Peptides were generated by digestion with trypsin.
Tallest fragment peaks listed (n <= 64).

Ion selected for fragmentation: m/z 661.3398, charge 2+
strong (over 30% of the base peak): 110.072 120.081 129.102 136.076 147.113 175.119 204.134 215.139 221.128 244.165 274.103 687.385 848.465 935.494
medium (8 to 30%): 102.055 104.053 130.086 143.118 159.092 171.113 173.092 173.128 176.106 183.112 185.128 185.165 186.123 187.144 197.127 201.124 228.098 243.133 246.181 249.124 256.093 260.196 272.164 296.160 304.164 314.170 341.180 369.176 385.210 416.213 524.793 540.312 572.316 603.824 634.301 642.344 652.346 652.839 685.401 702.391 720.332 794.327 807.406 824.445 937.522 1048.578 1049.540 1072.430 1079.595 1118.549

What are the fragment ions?
y1 147.113
y2 204.134
y4 416.213
y5 572.316
y6 685.401
y7 848.465
y8 935.494
y9 1048.578
y9(2+) 524.793
y11(2+) 603.824
b3 274.103
b10 1118.549
y1-H2O 129.102
y1-NH3 130.086
y2-H2O 186.123
b3-H2O 256.093
b4-H2O 369.176
immonium Y 136.076

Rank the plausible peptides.
DGTLSYLRPDGK
Est. probability: 0.99
Probably co-isolated: EIAAIHPNMVVK, 2+, precursor 661.37. Ions: b2 243.133, y2 246.181, b3 314.170, b4 385.210, y6 687.385, y7 824.445